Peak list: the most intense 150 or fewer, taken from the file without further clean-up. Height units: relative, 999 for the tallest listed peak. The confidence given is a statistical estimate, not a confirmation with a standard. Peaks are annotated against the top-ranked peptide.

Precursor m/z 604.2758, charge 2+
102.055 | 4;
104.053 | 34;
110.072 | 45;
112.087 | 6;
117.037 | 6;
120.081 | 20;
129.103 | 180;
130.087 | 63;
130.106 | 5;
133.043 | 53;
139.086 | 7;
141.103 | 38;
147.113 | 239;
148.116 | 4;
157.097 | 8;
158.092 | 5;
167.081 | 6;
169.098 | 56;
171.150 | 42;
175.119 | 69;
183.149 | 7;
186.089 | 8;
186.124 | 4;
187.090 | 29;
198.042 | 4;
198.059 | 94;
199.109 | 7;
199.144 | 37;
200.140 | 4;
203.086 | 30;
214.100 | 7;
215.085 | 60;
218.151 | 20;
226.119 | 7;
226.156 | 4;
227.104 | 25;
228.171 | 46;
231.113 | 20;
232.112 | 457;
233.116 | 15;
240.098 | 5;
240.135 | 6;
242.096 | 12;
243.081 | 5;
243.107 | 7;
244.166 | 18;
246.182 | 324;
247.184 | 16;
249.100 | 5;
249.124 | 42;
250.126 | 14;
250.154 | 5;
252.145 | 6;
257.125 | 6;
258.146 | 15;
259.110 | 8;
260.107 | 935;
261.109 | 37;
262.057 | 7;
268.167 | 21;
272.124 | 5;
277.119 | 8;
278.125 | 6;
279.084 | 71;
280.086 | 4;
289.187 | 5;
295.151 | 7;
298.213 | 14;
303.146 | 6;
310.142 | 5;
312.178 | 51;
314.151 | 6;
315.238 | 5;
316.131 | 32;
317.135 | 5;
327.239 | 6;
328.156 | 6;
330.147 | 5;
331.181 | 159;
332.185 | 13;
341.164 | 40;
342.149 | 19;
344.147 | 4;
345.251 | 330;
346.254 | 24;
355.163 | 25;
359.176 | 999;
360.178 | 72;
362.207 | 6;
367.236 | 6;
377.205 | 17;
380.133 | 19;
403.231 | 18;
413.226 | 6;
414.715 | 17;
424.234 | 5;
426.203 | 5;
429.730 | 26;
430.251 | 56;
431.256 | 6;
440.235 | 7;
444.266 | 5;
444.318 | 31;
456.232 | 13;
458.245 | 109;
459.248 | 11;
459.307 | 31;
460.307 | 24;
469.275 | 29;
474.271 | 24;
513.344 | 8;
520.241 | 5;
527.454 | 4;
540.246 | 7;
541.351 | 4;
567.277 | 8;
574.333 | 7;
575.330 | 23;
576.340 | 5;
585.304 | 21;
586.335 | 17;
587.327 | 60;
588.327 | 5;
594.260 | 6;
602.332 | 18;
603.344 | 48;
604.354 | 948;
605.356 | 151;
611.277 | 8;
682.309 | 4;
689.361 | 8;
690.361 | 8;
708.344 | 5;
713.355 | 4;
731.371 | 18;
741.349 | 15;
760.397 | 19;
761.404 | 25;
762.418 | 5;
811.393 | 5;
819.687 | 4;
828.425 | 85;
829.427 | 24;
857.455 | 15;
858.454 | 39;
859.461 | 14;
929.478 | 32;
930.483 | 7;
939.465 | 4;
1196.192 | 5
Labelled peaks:
ion	m/z
y1	147.113
y2	218.151
y3	289.187
y4	403.231
y5	474.271
y6	602.332
y7	731.371
y8	828.425
y8++	414.715
y9	929.478
b2	279.084
b3	380.133
y1-H2O	129.103
y1-NH3	130.087
y2-H2O	200.140
y6-NH3	585.304
y7-H2O	713.355
y8-NH3	811.393
y9-H2O++	456.232
b2-CH4SO	215.085
immonium E	102.055
immonium M	104.053
y1-H2O isotope	130.106
y1 isotope	148.116
b2 isotope	280.086
y8 isotope	829.427
y9 isotope	930.483
Suggested sequence: M(+15.99)MTPEQANAAK
Conf.: 60%
Competing matches: MM(+15.99)TPEQANAAK (prob. 30%)
The doubt is over which residue is modified.
From protein: RRM domain-containing protein (NCU04164, V5IPH9)
Residues: 122-132
Observed mass: 1206.537 Da

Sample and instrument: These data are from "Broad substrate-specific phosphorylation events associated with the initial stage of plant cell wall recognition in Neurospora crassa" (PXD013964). The specimen is from Neurospora crassa. Conditions of this sample: strain: FGSC 2489; genotype: wild type; medium: Vogel's salts, pre-grown on 2% sucrose; treatment: D-xylose; dose: 2 mM; time: 2 minute. The proteins were cleaved with trypsin. The mass spectrometer was Q Exactive.